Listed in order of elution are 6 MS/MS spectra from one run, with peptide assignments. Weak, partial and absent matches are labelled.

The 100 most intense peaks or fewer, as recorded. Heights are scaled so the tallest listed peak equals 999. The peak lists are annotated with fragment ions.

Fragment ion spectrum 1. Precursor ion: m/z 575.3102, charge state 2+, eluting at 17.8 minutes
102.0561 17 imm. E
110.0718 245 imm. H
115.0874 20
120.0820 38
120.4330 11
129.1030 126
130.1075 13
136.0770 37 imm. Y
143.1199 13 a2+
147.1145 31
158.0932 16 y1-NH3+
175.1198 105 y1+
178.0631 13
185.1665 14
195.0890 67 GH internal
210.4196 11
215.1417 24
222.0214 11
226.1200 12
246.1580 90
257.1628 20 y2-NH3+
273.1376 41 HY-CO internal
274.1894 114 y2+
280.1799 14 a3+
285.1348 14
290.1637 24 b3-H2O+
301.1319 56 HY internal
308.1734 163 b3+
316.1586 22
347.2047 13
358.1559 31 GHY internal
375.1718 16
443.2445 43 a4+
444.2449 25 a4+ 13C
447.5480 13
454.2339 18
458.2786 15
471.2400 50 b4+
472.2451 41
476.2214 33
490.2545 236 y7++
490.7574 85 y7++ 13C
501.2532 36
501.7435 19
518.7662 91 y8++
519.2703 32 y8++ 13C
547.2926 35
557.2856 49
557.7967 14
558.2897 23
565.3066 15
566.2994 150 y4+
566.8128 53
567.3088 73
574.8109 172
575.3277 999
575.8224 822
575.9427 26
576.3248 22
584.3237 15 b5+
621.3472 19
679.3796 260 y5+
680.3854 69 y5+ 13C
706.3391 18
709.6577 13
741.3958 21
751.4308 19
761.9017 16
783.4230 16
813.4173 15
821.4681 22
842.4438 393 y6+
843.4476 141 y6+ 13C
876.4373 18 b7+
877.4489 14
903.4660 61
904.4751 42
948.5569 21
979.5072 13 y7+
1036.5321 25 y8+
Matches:
1. LGHYLYEVR (confidence 0.99)
Formula: C54H80N14O14; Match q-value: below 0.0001; Residues whose order the peaks leave open: Y6-E7

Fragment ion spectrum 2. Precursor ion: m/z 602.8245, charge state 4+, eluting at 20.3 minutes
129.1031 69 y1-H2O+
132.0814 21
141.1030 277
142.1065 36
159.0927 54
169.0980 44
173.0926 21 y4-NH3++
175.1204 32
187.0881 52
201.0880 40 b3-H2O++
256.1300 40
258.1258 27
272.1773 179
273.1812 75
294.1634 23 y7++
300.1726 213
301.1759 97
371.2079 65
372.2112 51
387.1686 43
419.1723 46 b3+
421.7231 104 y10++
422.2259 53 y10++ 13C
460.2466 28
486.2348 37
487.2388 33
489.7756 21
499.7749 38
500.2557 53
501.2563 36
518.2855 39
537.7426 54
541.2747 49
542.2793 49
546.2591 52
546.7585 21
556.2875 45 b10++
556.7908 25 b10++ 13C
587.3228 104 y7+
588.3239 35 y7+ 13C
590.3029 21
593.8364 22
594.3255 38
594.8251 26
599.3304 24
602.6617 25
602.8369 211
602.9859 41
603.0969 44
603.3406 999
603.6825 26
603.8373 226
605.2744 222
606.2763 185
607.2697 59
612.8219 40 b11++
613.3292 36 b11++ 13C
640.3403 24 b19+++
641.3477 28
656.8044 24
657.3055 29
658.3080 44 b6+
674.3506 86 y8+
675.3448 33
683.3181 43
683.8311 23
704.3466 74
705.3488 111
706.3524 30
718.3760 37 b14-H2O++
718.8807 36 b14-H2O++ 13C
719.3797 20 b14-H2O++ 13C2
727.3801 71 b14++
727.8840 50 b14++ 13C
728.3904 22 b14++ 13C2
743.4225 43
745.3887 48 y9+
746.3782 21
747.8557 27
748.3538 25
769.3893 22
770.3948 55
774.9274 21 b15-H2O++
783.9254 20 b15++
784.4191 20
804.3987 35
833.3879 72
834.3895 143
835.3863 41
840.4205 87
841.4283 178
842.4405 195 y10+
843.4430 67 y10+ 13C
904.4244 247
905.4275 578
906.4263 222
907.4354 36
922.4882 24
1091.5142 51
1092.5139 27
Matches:
1. RM(ox)DPAAKPDLLATGLPASPGAASGK (confidence 0.90)
Formula: C103H174N30O34S; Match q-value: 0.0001; Residues whose order the peaks leave open: R1-D3, P4-A6, K7-L10, A12-G14, G20-K25
Probably mixed in: IWAEVPM(ox)GER/2 at m/z 602.30, with y1+ 175.1204, b2+ 300.1726, b3+ 371.2079, b4+ 500.2557, y5+ 605.2744, y6+ 704.3466, y7+ 833.3879, y8+ 904.4244

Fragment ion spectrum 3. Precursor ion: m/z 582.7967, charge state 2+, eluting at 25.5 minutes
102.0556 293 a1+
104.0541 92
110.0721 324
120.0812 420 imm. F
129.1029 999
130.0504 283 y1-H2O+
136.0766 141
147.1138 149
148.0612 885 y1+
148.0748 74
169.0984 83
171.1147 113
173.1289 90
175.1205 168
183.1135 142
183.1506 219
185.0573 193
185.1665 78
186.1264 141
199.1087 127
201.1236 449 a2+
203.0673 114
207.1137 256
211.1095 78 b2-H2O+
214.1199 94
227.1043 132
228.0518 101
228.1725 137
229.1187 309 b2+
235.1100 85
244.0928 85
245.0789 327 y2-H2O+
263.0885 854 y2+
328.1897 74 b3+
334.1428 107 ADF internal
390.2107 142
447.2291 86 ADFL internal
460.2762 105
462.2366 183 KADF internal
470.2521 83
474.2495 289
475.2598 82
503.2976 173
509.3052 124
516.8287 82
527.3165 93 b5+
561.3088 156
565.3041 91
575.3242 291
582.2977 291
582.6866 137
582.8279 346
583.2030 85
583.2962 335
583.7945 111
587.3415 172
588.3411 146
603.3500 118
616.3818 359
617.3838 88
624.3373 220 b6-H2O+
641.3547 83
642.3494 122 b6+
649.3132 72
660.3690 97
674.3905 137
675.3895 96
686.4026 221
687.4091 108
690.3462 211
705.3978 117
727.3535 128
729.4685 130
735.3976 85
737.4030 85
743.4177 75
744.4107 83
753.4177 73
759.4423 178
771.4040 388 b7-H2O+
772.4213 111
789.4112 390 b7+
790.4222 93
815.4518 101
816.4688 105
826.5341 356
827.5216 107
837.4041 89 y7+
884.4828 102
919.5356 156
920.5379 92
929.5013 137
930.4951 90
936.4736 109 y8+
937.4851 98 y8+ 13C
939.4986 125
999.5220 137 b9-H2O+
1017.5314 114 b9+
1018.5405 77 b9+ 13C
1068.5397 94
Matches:
1. EVVKADFLDE (confidence 0.99)
Formula: C52H81N11O19; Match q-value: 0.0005; Residues whose order the peaks leave open: E1-V2, K4-A5
Probably mixed in: LGELKALGHPILLGASR/3 at m/z 582.36, with b2+ 171.1147, y1+ 175.1205, y4+ 390.2107, y5+ 503.2976, y6+ 616.3818, y7+ 729.4685, b9+ 919.5356

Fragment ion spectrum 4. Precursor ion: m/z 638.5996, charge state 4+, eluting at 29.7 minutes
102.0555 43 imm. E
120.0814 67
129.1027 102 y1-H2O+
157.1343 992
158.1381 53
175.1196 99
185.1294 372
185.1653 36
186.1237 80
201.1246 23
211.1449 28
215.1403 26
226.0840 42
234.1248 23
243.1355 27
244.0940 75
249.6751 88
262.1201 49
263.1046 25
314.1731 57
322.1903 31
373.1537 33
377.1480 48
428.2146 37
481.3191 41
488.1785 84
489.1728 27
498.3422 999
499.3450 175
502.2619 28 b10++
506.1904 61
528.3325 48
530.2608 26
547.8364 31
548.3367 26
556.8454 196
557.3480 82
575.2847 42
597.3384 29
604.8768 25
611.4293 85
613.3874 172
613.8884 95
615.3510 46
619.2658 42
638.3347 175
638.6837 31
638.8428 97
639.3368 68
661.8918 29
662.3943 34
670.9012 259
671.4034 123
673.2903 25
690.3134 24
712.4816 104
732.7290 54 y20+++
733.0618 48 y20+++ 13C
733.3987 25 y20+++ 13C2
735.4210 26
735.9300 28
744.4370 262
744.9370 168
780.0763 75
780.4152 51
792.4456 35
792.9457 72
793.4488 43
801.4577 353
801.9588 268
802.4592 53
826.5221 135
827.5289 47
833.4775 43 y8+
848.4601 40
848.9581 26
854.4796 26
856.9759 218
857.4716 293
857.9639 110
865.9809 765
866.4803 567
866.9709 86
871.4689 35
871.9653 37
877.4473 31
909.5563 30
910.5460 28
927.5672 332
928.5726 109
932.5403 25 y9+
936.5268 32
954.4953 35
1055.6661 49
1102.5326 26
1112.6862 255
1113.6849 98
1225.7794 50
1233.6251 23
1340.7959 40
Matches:
1. AGLNPNNPPKTWSELVTDGKALTK (confidence 0.60)
2. anything else (confidence 0.40)
Probably mixed in: AIENFDIGKTNTIPLIR/3 at m/z 639.03, with y1+ 175.1196, b2+ 185.1294, b3+ 314.1731, b4+ 428.2146, y4+ 498.3422, b5+ 575.2847, y5+ 611.4293, b6+ 690.3134, y7+ 826.5221, y8+ 927.5672, y9+ 1055.6661, y10+ 1112.6862, y12+ 1340.7959

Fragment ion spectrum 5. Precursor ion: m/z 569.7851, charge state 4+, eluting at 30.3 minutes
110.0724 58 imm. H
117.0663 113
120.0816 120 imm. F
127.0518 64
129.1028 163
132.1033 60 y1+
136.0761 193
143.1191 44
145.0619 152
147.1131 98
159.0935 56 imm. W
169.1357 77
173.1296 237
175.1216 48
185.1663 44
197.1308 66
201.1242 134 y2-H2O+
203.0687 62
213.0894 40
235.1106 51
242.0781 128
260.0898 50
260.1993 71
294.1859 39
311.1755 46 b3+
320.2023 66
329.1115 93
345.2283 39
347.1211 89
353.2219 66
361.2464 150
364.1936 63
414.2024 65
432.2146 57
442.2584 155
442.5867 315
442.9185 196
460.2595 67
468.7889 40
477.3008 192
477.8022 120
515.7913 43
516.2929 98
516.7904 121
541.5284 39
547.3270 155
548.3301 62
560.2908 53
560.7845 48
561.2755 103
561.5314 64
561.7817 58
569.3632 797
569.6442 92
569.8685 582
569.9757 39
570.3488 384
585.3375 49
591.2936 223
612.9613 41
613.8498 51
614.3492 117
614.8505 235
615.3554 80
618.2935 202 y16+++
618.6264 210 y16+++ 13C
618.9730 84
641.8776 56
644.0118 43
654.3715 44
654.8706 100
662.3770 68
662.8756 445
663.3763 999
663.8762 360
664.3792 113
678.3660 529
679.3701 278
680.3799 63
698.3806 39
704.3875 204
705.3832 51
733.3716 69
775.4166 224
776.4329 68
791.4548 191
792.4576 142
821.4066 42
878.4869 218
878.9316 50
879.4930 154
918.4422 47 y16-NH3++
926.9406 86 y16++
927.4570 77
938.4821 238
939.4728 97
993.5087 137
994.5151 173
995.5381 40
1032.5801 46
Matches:
1. NPVIPDASGHDEWFHKLNSL (confidence 0.90)
Formula: C103H150N28O31; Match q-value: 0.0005; Residues whose order the peaks leave open: N1-V3, P5-S19
Probably mixed in: GSDSIMWTLK/2 at m/z 569.29, with b2+ 145.0619, y1+ 147.1131, b3+ 260.0898, y2+ 260.1993, b4+ 347.1211, y3+ 361.2464, y4+ 547.3270, y6+ 791.4548, y7+ 878.4869

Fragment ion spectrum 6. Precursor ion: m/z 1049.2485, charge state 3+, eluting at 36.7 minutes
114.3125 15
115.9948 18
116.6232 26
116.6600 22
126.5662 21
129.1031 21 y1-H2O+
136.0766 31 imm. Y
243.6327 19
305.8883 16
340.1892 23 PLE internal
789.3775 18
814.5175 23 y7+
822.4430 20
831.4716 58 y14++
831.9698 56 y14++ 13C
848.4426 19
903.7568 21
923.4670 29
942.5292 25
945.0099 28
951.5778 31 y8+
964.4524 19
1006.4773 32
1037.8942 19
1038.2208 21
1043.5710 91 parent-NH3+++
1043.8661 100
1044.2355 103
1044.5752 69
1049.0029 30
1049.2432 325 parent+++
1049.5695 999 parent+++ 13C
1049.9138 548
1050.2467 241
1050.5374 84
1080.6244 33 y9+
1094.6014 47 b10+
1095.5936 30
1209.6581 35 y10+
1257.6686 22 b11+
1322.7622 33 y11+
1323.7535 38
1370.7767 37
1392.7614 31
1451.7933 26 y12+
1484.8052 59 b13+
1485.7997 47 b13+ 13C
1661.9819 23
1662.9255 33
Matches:
1. GREPNIINSLYLNPLELEEHNLKLQAK (confidence 0.90)
Formula: C140H229N39O43; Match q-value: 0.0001; Residues whose order the peaks leave open: G1-L10, L12-N13, P14-L15, N21-K27

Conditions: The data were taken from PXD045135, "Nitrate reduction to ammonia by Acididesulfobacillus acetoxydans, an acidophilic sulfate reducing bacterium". The sample comes from Acididesulfobacillus acetoxydans. Sample conditions: strain: DSM 29876; material: cells; medium: anoxic basal medium with glycerol and yeast extract; time: mid-exponential phase; treatment: sulfate as electron acceptor (20 mM sulfate). The peptides result from digestion with trypsin. The spectra come from Orbitrap Exploris 480, and fragmentation was by HCD.